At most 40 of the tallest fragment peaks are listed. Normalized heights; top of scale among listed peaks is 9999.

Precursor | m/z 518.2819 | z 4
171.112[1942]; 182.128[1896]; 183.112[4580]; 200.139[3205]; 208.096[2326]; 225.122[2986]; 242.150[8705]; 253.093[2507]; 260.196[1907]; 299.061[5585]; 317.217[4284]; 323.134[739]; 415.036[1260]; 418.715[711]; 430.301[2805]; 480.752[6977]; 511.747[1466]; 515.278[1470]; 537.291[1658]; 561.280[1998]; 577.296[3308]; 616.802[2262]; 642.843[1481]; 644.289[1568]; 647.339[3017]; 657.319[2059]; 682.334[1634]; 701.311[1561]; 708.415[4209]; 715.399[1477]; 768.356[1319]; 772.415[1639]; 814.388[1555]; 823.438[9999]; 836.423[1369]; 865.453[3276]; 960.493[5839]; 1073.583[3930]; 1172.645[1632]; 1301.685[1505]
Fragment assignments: internal VA at 171.112, b2-NH3+ at 225.122, b2+ at 242.150, internal HD at 253.093, y2+ at 260.196, y3+ at 317.217, y4+ at 430.301, y8++ at 480.752, y13+++ at 515.278, y9++ at 537.291, y15+++ at 577.296, y11-NH3++ at 642.843, y6+ at 708.415, y12++ at 715.399, y13++ at 772.415, y7+ at 823.438, y15++ at 865.453, y8+ at 960.493, y9+ at 1073.583, y10+ at 1172.645, y11+ at 1301.685
Interpretation: LQVADNKEVLHDMFLGLK
Confidence: 99%
Modified residues: none
Error: +0.3 ppm
Share of listed intensity explained: 65%
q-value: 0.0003

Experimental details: Derived from Salmo salar. Sample details: material: blood plasma. Proteins were subjected to digestion with trypsin. Acquisition instrument: Q Exactive.